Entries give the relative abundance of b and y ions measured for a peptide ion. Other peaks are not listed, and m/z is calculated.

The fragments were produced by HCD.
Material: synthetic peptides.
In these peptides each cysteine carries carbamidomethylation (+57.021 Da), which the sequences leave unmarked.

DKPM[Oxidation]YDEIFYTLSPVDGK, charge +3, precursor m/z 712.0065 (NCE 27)
147.113 → 20 = y1
204.134 → 120 = y2
244.129 → 70 = b2
258.145 → 20 = y5++
301.661 → 30 = y6++
319.161 → 160 = y3
358.203 → 10 = y7++
383.657 → 10 = b6++
408.727 → 20 = y8++
418.230 → 20 = y4
448.179 → 30 = b7++
488.217 → 20 = b4
490.258 → 60 = y9++
504.721 → 40 = b8++
515.282 → 549 = y5
578.255 → 100 = b9++
602.314 → 999 = y6
651.281 → 30 = b5
659.787 → 40 = b10++
710.310 → 110 = b11++
715.398 → 559 = y7
766.308 → 80 = b6
810.369 → 20 = b13++
816.446 → 699 = y8
895.350 → 310 = b7
945.945 → 10 = y16++
979.509 → 430 = y9
1008.434 → 599 = b8
1126.578 → 110 = y10
1155.503 → 430 = b9
1318.566 → 60 = b10
1419.614 → 40 = b11

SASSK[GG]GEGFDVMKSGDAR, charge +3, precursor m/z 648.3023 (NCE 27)
159.076 → 180 = b2
175.119 → 40 = y1
246.108 → 70 = b3
246.156 → 609 = y2
317.169 → 70 = y6++
382.690 → 30 = y7++
418.204 → 50 = y4
432.224 → 70 = y8++
489.737 → 30 = y9++
505.237 → 230 = y5
563.271 → 30 = y10++
575.278 → 80 = b5
591.782 → 180 = y11++
633.331 → 200 = y6
656.304 → 100 = y12++
684.814 → 999 = y13++
761.342 → 50 = b7
764.372 → 140 = y7
805.883 → 300 = y14++
849.375 → 440 = b16++
863.440 → 70 = y8
892.915 → 500 = y16++
978.467 → 70 = y9
1080.459 → 70 = b10
1179.528 → 60 = b11
1182.557 → 30 = y11
1311.600 → 30 = y12
1368.621 → 30 = y13

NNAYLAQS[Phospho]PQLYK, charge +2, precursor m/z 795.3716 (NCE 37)
147.113 → 190 = y1
229.093 → 999 = b2
300.130 → 829 = b3
310.176 → 150 = y2
423.260 → 120 = y3
463.194 → 70 = b4
648.372 → 569 = y5
1014.466 → 90 = y8

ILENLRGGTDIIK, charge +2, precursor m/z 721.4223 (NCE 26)
147.113 → 819 = y1
227.175 → 210 = b2
260.197 → 619 = y2
373.281 → 480 = y3
470.261 → 30 = b4
488.308 → 40 = y4
535.285 → 579 = b10++
543.817 → 260 = y10++
591.828 → 360 = b11++
608.338 → 140 = y11++
648.370 → 90 = b12++
664.880 → 240 = y12++
703.398 → 200 = y7
739.446 → 90 = b6
859.500 → 50 = y8
972.584 → 30 = y9
1069.564 → 999 = b10
1086.627 → 40 = y10
1182.648 → 959 = b11
1215.669 → 150 = y11
1295.732 → 879 = b12

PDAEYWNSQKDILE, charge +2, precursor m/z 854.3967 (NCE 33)
148.060 → 240 = y1
213.087 → 559 = b2
261.145 → 340 = y2
284.124 → 519 = b3
413.167 → 619 = b4
576.230 → 330 = b5
617.350 → 170 = y5
667.786 → 999 = b11++
724.328 → 110 = b12++
762.309 → 180 = b6
832.441 → 120 = y7
946.484 → 80 = y8
963.384 → 40 = b8
1091.443 → 50 = b9
1132.563 → 130 = y9
1295.627 → 50 = y10
1334.565 → 170 = b11
1447.649 → 90 = b12

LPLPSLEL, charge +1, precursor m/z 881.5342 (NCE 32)
211.144 → 310 = b2
261.145 → 50 = y2
324.228 → 120 = b3
374.229 → 60 = y3
421.281 → 40 = b4
461.261 → 40 = y4
508.313 → 120 = b5
558.313 → 999 = y5
621.397 → 90 = b6
671.397 → 90 = y6
750.440 → 110 = b7
768.450 → 120 = y7

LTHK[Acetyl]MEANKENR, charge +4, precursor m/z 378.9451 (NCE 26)
175.119 → 40 = y1
176.603 → 10 = b3++
261.655 → 20 = b4++
273.653 → 50 = y4++
289.162 → 140 = y2
327.176 → 10 = b5++
330.675 → 60 = y5++
352.198 → 20 = b3
366.193 → 140 = y6++
387.861 → 20 = y9+++
418.204 → 230 = y3
430.715 → 100 = y7++
433.547 → 330 = y10+++
446.887 → 50 = b11+++
467.230 → 999 = y11+++
496.235 → 120 = y8++
522.303 → 40 = b4
546.299 → 100 = y4
581.288 → 320 = y9++
649.817 → 30 = y10++
653.344 → 10 = b5
660.342 → 60 = y5
731.379 → 30 = y6
860.422 → 30 = y7
991.463 → 10 = y8